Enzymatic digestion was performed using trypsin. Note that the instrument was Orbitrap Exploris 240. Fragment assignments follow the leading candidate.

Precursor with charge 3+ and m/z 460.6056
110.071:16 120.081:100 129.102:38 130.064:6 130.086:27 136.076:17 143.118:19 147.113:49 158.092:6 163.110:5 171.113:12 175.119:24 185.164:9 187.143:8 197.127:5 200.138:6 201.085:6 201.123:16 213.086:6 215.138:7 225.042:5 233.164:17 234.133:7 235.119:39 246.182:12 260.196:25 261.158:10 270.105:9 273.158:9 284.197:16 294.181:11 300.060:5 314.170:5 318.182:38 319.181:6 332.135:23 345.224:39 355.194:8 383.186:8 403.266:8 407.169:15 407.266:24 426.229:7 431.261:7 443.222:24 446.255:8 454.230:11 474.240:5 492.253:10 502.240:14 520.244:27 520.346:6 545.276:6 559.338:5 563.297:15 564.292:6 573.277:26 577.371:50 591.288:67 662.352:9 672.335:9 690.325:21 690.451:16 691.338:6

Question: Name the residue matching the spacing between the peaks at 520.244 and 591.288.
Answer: The spacing of 71.044 matches alanine (A), whose residue mass is 71.037.

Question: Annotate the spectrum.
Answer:
Imm-F: 120.081
b6: 591.288
y5: 577.371
y1: 147.113
b2: 235.119
y1-H2O: 129.102
int(GIF): 318.182
y1-NH3: 130.086
b5: 520.244
b6-H2O: 573.277
y2: 260.196
y3: 407.266
b3-H2O: 332.135
int(GL-CO): 143.118
int(IF-CO): 233.164
Imm-H: 110.071
int(LAV): 284.197
y6: 690.451
b4: 407.169
a6: 563.297
b5-H2O: 502.240
int(GL): 171.113
int(PDGLA): 454.230
a5: 492.253
int(IF): 261.158
b7-H2O: 672.335
y4: 520.346
int(PD): 213.086

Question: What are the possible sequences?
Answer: {"HPDGLAVLGIFLK": "99%"}

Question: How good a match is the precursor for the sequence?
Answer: The theoretical value, m/z 460.6064, yields a relative error of -1.7 ppm.

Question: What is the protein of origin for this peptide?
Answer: Carbonic anhydrase 2 (CA2, P00919), residues 136 to 148.

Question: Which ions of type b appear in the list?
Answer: b2, b4, b5 and b6.